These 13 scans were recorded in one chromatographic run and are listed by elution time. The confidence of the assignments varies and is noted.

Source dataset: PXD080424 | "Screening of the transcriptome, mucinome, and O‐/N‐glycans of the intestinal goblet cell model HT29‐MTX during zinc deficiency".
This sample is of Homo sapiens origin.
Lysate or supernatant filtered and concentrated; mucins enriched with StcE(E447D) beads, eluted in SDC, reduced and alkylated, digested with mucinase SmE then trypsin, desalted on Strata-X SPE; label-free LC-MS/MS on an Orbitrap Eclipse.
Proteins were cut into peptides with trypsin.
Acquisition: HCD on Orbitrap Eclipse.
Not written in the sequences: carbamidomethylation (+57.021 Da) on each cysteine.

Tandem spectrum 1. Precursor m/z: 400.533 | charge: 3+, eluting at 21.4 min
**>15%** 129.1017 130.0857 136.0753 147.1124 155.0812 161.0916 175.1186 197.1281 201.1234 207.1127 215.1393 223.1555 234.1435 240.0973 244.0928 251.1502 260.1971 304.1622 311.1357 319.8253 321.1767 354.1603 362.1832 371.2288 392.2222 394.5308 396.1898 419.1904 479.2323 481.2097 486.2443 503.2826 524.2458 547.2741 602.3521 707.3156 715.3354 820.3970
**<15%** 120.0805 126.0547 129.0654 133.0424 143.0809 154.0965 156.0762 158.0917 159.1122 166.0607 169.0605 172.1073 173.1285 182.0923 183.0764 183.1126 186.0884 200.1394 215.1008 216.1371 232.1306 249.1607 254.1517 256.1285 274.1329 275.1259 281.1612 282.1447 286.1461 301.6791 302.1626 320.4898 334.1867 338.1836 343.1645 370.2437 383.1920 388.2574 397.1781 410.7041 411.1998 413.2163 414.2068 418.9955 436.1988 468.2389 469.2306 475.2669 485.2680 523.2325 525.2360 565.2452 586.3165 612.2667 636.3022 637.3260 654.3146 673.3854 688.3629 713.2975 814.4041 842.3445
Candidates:
  EIHLCKDER | confident, 99%
Mods: only the fixed ones
Theoretical neutral mass: 1198.5765 Da
Protein: Syntenin-2 (SDCBP2, Q9H190)
Taxon: Homo sapiens
Residues whose order the peaks leave open: E1-I2, C5-K6
Identified fragments:
mz,ion
133.0424,imm(C(cam))
158.0917,y1-NH3
175.1186,y1
215.1393,a2
304.1622,y2
319.8253,y7(3+)
354.1603,y5(2+)
362.1832,b3-H2O
394.5308,parent-H2O(3+)
410.7041,y6(2+)
419.1904,y3
475.2669,b4-H2O
479.2323,y7(2+)
707.3156,y5
820.3970,y6

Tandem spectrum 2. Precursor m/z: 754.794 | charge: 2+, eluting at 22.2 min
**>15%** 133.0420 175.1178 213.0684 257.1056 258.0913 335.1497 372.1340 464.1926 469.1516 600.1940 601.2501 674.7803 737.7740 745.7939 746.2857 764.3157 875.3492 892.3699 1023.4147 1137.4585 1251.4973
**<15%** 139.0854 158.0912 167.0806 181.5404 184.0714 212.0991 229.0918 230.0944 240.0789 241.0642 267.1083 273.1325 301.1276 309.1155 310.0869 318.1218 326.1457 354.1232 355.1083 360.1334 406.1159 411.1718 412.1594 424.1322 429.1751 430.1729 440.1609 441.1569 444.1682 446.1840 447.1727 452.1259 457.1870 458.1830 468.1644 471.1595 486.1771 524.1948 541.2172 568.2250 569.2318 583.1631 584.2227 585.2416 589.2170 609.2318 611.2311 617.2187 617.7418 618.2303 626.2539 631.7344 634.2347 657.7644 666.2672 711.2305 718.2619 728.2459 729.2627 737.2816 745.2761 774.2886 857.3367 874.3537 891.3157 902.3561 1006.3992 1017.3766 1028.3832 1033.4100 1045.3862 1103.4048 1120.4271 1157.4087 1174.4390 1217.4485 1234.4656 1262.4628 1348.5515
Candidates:
  CPNNMQYHECR | confident, 99%
Mods: only the fixed ones
Theoretical neutral mass: 1507.5755 Da
Protein: Mucin-5AC (MUC5AC, P98088)
Taxon: Homo sapiens
Residues whose order the peaks leave open: none
Identified fragments:
mz,ion
133.0420,a1
158.0912,y1-NH3
175.1178,y1
229.0918,internal NN
230.0944,a2
240.0789,b2-H2O
258.0913,b2
267.1083,internal HE
273.1325,internal YH-CO
301.1276,internal YH
318.1218,y2-NH3
326.1457,internal PNN
335.1497,y2
354.1232,b3-H2O
355.1083,b3-NH3
360.1334,internal NNM
372.1340,b3
412.1594,internal YHE-H2O
430.1729,internal YHE
446.1840,y3-H2O
457.1870,internal PNNM
458.1830,a4
464.1926,y3
468.1644,b4-H2O
469.1516,b4-NH3
486.1771,b4
569.2318,y8(2+)
584.2227,y4-NH3
585.2416,internal PNNMQ
600.1940,b5-NH3
601.2501,y4
617.2187,b5
617.7418,y9-NH3(2+)
626.2539,y9(2+)
666.2672,y10-NH3(2+)
674.7803,y10(2+)
728.2459,b6-NH3
745.2761,b6
745.7939,parent-H2O(2+)
746.2857,parent-NH3(2+)
764.3157,y5
875.3492,y6-NH3
891.3157,b7-NH3
892.3699,y6
1023.4147,y7
1120.4271,y8-NH3
1137.4585,y8
1157.4087,b9-NH3
1174.4390,b9
1234.4656,y9-NH3
1251.4973,y9
1348.5515,y10

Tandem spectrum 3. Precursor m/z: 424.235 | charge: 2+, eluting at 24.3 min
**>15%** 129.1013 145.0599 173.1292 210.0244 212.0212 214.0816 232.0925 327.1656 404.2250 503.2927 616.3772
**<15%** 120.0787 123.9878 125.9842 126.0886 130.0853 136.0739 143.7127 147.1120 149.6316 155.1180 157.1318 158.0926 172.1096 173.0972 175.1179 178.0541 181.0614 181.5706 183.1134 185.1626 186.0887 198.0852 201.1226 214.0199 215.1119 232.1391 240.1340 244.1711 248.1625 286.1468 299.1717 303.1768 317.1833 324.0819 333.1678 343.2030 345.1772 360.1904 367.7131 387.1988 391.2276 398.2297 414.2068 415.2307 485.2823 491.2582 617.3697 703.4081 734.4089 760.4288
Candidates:
  SGSLVTAGR | confident, 99%
Mods: none
Theoretical neutral mass: 846.4559 Da
Residues whose order the peaks leave open: none
Identified fragments:
mz,ion
145.0599,b2
158.0926,y1-NH3
173.1292,internal SL-CO
175.1179,y1
183.1134,internal SL-H2O
201.1226,internal SL
214.0816,b3-H2O
215.1119,y2-NH3
232.0925,b3
232.1391,y2
286.1468,y3-NH3
303.1768,y3
317.1833,a4
327.1656,b4-H2O
343.2030,y7-H2O(2+)
345.1772,b4
387.1988,y4-NH3
404.2250,y4
415.2307,parent-H2O(2+)
485.2823,y5-H2O
503.2927,y5
616.3772,y6
703.4081,y7
760.4288,y8

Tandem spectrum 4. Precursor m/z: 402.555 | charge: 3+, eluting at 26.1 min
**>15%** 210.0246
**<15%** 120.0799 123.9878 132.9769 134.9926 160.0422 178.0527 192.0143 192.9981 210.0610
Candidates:
  VFAENKEIQK | tentative, 60%
Identified fragments:
mz,ion
120.0799,imm(F)

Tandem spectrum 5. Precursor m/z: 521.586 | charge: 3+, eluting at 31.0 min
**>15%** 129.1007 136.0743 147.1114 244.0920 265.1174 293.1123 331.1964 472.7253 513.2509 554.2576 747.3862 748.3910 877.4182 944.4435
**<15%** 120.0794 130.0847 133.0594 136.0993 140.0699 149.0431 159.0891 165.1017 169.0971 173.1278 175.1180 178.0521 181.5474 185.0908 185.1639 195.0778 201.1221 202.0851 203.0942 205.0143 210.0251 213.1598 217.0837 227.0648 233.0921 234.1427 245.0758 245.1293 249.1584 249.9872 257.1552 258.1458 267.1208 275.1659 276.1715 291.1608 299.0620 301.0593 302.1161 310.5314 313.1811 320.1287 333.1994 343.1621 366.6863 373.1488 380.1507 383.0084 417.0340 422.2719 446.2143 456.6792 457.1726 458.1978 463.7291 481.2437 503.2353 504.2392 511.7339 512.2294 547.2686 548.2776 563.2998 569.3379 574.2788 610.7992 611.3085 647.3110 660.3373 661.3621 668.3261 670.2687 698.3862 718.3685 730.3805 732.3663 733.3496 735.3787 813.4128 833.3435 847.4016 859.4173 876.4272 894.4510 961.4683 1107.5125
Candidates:
  DQVIYPDGREDQK | confident, 99%
Mods: none
Theoretical neutral mass: 1561.7372 Da
Protein: ATP-binding cassette sub-family D member 3 (ABCD3, P28288)
Taxon: Homo sapiens
Residues whose order the peaks leave open: D1-Q2, G8-Q12
Identified fragments:
mz,ion
129.1007,y1-H2O
130.0847,y1-NH3
136.0743,imm(Y)
147.1114,y1
227.0648,b2-NH3
244.0920,b2
258.1458,y2-NH3
343.1621,b3
366.6863,y6(2+)
458.1978,internal DGRE
472.7253,y8(2+)
554.2576,y9(2+)
610.7992,y10(2+)
660.3373,y11(2+)
732.3663,y6
847.4016,y7
944.4435,y8
1107.5125,y9

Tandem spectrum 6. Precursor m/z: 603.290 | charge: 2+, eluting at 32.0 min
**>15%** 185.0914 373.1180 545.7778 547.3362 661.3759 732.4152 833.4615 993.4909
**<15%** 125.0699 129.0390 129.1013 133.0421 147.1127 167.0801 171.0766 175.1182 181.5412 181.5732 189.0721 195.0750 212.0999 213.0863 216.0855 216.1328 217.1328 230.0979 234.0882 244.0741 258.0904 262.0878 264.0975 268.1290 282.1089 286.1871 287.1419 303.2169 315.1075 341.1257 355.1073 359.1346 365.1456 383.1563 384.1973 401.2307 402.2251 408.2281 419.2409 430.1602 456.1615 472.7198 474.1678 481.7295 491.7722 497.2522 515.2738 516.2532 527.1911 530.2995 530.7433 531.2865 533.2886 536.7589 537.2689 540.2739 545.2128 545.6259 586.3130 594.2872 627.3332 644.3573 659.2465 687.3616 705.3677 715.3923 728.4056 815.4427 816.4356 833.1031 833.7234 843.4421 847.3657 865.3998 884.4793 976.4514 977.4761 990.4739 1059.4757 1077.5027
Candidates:
  DPCTANPFRK | confident, 99%
Mods: only the fixed ones
Theoretical neutral mass: 1204.5659 Da
Residues whose order the peaks leave open: P7-F8
Identified fragments:
mz,ion
129.1013,y1-H2O
133.0421,imm(C(cam))
147.1127,y1
185.0914,a2
195.0750,b2-H2O
213.0863,b2
230.0979,internal PC-CO
244.0741,internal CT-H2O
258.0904,internal PC
262.0878,internal CT
286.1871,y2-NH3
303.2169,y2
355.1073,b3-H2O
373.1180,b3
401.2307,internal PFR
408.2281,y7-H2O(2+)
456.1615,b4-H2O
474.1678,b4
497.2522,y8(2+)
515.2738,internal NPFR
527.1911,b5-H2O
530.2995,y4-NH3
537.2689,y9-NH3(2+)
545.2128,b5
545.7778,y9(2+)
547.3362,y4
594.2872,parent-H2O(2+)
644.3573,y5-NH3
659.2465,b6
661.3759,y5
715.3923,y6-NH3
732.4152,y6
815.4427,y7-H2O
816.4356,y7-NH3
833.4615,y7
976.4514,y8-NH3
993.4909,y8
1059.4757,b9

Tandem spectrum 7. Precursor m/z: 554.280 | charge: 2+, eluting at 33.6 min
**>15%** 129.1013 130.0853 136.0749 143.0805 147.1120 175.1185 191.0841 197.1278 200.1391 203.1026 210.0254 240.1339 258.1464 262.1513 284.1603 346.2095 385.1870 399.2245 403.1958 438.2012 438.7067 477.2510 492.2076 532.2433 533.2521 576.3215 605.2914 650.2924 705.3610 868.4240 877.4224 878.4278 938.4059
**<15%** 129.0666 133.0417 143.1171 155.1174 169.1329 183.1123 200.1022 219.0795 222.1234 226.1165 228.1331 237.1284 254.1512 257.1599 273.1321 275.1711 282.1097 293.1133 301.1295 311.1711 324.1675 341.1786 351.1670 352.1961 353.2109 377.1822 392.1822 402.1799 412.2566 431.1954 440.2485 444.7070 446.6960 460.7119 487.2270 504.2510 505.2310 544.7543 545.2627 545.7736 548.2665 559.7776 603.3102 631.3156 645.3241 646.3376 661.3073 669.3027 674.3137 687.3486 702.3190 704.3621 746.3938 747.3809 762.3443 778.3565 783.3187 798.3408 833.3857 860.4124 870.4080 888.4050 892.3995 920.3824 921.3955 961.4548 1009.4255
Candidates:
  [-17.0265]-QKYEVMAQK | confident, 99%
Mods: cyclisation to pyroglutamate on the N-terminus
Theoretical neutral mass: 1106.5430 Da
Protein: Keratin, type I cytoskeletal 20 (KRT20, P35900)
Taxon: Homo sapiens
Residues whose order the peaks leave open: Q1-K2
Identified fragments:
mz,ion
129.1013,y1-H2O
130.0853,y1-NH3
136.0749,imm(Y)
147.1120,y1
222.1234,b2-H2O
240.1339,b2
257.1599,y2-H2O
258.1464,y2-NH3
275.1711,y2
346.2095,y3
385.1870,b3-H2O
392.1822,internal YEV
403.1958,b3
431.1954,internal EVMA
477.2510,y4
532.2433,b4
545.2627,parent-H2O(2+)
545.7736,parent-NH3(2+)
576.3215,y5
603.3102,a5
631.3156,b5
687.3486,y6-H2O
705.3610,y6
762.3443,b6
833.3857,b7
868.4240,y7
961.4548,b8

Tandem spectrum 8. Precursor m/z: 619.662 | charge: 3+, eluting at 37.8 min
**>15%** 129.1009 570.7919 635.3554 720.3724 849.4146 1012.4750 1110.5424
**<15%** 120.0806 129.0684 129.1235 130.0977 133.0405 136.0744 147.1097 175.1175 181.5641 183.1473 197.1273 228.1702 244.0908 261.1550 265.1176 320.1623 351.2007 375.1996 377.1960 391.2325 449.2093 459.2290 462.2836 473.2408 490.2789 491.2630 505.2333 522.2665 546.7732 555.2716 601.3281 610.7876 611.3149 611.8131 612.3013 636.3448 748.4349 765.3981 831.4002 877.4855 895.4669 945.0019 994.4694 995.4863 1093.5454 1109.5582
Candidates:
  KPVHGVM[+15.9949]TNEIIFNNK | confident, 99%
Mods: oxidation on M7
Theoretical neutral mass: 1855.9615 Da
Protein: Mucin-5AC (MUC5AC, P98088)
Taxon: Homo sapiens
Residues whose order the peaks leave open: K1-H4, G5-M7, T8-N9, N15-K16
Identified fragments:
mz,ion
120.0806,imm(F)
129.1009,y1-H2O
261.1550,y2
375.1996,y3
462.2836,b4
505.2333,y4-NH3
522.2665,y4
555.2716,b10(2+)
611.8131,b11(2+)
635.3554,y5
748.4349,y6
765.3981,b7
849.4146,b8-NH3
877.4855,y7
1109.5582,b10
Probably co-isolated: VKYETELAMR (2+), giving y1 175.1175, b2 228.1702, y3 377.1960, b3 391.2325, y4 490.2789, y6 720.3724, y8 1012.4750

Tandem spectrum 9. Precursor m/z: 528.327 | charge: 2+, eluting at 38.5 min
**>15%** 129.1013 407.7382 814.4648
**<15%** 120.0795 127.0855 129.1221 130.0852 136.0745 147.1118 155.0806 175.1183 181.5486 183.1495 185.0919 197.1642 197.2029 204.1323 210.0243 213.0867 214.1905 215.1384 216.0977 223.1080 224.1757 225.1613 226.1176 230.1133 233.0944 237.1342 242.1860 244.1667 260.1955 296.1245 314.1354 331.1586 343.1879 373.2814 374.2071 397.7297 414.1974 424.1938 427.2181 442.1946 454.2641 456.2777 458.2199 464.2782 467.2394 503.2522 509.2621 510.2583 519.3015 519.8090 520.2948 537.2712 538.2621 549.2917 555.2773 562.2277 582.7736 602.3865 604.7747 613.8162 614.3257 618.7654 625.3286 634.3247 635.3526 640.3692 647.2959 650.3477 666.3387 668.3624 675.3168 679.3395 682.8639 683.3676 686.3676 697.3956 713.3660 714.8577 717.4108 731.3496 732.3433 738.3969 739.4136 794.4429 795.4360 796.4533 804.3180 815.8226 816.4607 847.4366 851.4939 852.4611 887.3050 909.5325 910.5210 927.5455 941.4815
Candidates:
  KLPDTQLLK | confident, 99%
Mods: none
Theoretical neutral mass: 1054.6386 Da
Protein: Protocadherin gamma-A10 (PCDHGA10, Q9Y5H3)
Taxon: Homo sapiens
Residues whose order the peaks leave open: T5-Q6
Identified fragments:
mz,ion
129.1013,y1-H2O
130.0852,y1-NH3
147.1118,y1
185.0919,internal PD-CO
213.0867,internal PD
214.1905,a2
224.1757,b2-H2O
225.1613,b2-NH3
230.1133,internal TQ
242.1860,b2
260.1955,y2
296.1245,internal PDT-H2O
314.1354,internal PDT
373.2814,y3
407.7382,y7(2+)
427.2181,internal LPDT
442.1946,internal PDTQ
454.2641,b4
456.2777,internal TQLL
458.2199,internal DTQL
464.2782,y8(2+)
519.8090,parent-NH3(2+)
555.2773,internal PDTQL
602.3865,y5
666.3387,b6-NH3
668.3624,internal PDTQLL
683.3676,b6
717.4108,y6
796.4533,b7
814.4648,y7
909.5325,b8
910.5210,y8-NH3
927.5455,y8

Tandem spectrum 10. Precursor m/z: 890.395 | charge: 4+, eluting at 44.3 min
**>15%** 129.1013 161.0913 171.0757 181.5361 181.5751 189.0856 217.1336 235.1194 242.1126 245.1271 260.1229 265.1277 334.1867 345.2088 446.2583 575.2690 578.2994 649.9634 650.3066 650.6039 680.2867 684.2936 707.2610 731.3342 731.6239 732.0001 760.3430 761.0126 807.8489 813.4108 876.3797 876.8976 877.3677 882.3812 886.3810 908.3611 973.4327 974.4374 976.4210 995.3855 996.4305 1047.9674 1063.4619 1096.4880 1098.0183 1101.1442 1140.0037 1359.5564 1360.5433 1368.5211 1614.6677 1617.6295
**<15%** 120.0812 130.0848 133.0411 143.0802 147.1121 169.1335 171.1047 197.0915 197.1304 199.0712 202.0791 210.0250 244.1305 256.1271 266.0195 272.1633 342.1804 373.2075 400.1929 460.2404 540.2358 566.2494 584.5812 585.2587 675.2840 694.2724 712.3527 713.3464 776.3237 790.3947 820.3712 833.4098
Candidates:
  TSALSDKSCESNSPFPVHPGTPECCTHEGLEK | confident, 99%
Mods: only the fixed ones
Theoretical neutral mass: 3557.5497 Da
Protein: Vitamin D-binding protein (GC, Q3MHN5)
Taxon: Bos taurus
Residues whose order the peaks leave open: T1-S2, K7-S8, C9-E10, S11-N12, P16-V17, P19-T21, P22-C24, H27-E28, G29-E31
Identified fragments:
mz,ion
120.0812,imm(F)
129.1013,y1-H2O
130.0848,y1-NH3
133.0411,imm(C(cam))
147.1121,y1
161.0913,a2
171.0757,b2-H2O
189.0856,b2
217.1336,internal PF-CO
235.1194,internal HP
242.1126,b3-H2O
244.1305,internal DK
245.1271,internal PF
256.1271,internal PGT
260.1229,b3
334.1867,internal PVH
342.1804,internal PFP
373.2075,b4
446.2583,y4
460.2404,b5
540.2358,b10(2+)
575.2690,b6
584.5812,y15(3+)
649.9634,y17(3+)
675.2840,b13-H2O(2+)
680.2867,y11(2+)
684.2936,b13(2+)
712.3527,y6
731.3342,y19(3+)
760.3430,y20(3+)
790.3947,b8
807.8489,y14(2+)
813.4108,y7
876.3797,y15(2+)
973.4327,y8
974.4374,y17(2+)
1047.9674,y18(2+)
1096.4880,y19(2+)
1140.0037,y20(2+)
1359.5564,y11
1614.6677,y14

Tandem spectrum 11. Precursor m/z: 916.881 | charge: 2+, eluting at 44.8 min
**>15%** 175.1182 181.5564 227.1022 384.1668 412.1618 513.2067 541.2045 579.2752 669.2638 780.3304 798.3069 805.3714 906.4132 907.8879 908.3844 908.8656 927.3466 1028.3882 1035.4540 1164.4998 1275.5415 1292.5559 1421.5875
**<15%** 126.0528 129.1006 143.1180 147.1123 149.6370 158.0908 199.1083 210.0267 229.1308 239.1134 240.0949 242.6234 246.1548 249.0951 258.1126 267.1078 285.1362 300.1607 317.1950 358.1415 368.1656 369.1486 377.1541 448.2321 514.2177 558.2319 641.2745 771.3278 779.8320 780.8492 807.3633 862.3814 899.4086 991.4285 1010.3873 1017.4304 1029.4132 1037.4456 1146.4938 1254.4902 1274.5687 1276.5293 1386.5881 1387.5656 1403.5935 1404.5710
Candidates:
  [-17.0265]-QYHEQEETPEMMAAR | confident, 99%
Mods: cyclisation to pyroglutamate on the N-terminus
Theoretical neutral mass: 1831.7505 Da
Protein: Epidermal growth factor receptor kinase substrate 8 (EPS8, Q12929)
Taxon: Homo sapiens
Residues whose order the peaks leave open: Q1-Y2, P9-E10
Identified fragments:
mz,ion
158.0908,y1-NH3
175.1182,y1
199.1083,internal TP
227.1022,internal PE
229.1308,y2-NH3
239.1134,internal HE-CO
246.1548,y2
267.1078,internal HE
300.1607,y3-NH3
317.1950,y3
358.1415,internal PEM
384.1668,a3
412.1618,b3
448.2321,y4
513.2067,a4
541.2045,b4
558.2319,internal YHEQ
579.2752,y5
669.2638,b5
771.3278,y13-NH3(2+)
779.8320,y13(2+)
780.3304,y13(2+) 13C
798.3069,b6
805.3714,y7
906.4132,y8
907.8879,parent-H2O(2+)
908.3844,parent-NH3(2+)
927.3466,b7
1010.3873,b8-H2O
1017.4304,y9-H2O
1028.3882,b8
1035.4540,y9
1146.4938,y10-H2O
1164.4998,y10
1254.4902,b10
1274.5687,y11-H2O
1275.5415,y11-NH3
1292.5559,y11
1403.5935,y12-H2O
1404.5710,y12-NH3
1421.5875,y12

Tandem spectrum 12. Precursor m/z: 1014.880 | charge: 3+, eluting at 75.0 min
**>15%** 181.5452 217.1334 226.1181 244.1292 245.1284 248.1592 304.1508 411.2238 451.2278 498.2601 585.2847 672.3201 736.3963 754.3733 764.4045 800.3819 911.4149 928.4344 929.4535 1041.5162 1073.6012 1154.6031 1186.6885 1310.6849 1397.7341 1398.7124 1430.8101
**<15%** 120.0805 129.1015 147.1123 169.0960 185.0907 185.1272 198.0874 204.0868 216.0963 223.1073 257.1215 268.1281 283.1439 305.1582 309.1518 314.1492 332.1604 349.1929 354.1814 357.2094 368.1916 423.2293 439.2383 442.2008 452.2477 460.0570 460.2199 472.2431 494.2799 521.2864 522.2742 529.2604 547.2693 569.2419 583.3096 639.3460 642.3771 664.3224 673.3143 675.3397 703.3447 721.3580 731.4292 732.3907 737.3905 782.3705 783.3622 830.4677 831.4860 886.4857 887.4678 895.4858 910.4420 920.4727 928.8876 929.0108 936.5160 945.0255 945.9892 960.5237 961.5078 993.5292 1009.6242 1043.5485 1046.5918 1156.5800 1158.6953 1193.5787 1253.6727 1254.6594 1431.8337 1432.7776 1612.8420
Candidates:
  GSVLVNGHPVLLPFSQSGVLIQQSSSYTK | confident, 99%
Mods: none
Theoretical neutral mass: 3041.6186 Da
Protein: Mucin-5AC (MUC5AC, P98088)
Taxon: Homo sapiens
Residues whose order the peaks leave open: G1-V3, V5-H8, P9-V10, S15-Q16
Identified fragments:
mz,ion
120.0805,imm(F)
129.1015,y1-H2O
147.1123,y1
198.0874,internal SQ-H2O
216.0963,internal SQ
217.1334,internal PF-CO
226.1181,b3-H2O
244.1292,b3
245.1284,internal PF
248.1592,y2
314.1492,internal PFS-H2O
332.1604,internal PFS
357.2094,b4
411.2238,y3
460.2199,internal PFSQ
498.2601,y4
585.2847,y5
642.3771,b13(2+)
672.3201,y6
764.4045,b8
782.3705,y7-H2O
783.3622,y7-NH3
800.3819,y7
886.4857,b18-H2O(2+)
895.4858,b18(2+)
910.4420,y8-H2O
911.4149,y8-NH3
920.4727,y17-NH3(2+)
928.4344,y8
936.5160,b19-NH3(2+)
945.0255,b19(2+)
960.5237,b10
1041.5162,y9
1073.6012,b11
1154.6031,y10
1158.6953,a12
1186.6885,b12
1253.6727,y11
1310.6849,y12
1397.7341,y13
1430.8101,b14
1612.8420,y15

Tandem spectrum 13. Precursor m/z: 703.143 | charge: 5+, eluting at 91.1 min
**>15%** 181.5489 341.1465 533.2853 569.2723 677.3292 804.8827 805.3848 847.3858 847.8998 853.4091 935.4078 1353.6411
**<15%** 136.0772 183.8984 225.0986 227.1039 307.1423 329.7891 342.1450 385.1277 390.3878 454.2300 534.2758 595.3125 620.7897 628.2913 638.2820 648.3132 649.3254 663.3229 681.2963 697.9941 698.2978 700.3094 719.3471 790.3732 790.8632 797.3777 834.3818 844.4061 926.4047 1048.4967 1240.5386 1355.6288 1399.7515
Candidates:
  SHCIAEVEKDAIPENLPPLTADFAEDKDVCK | fairly confident, 90%
Mods: only the fixed ones
Theoretical neutral mass: 3510.6647 Da
Protein: Albumin (ALB, P02769)
Taxon: Bos taurus
Residues whose order the peaks leave open: S1-H2, I4-E6, V7-E8, K9-A11, P13-E14, P18-D26, K27-V29, C30-K31
Identified fragments:
mz,ion
225.0986,b2
227.1039,internal PE
307.1423,y2
341.1465,internal PEN
385.1277,b3
454.2300,internal IPEN
569.2723,y15(3+)
620.7897,b11(2+)
649.3254,y5
677.3292,b12(2+)
698.2978,b6
790.3732,b14(2+)
804.8827,y14(2+)
805.3848,y14(2+) 13C
844.4061,y15-H2O(2+)
847.3858,b15(2+)
853.4091,y15(2+)
926.4047,b8
1240.5386,b11
1353.6411,b12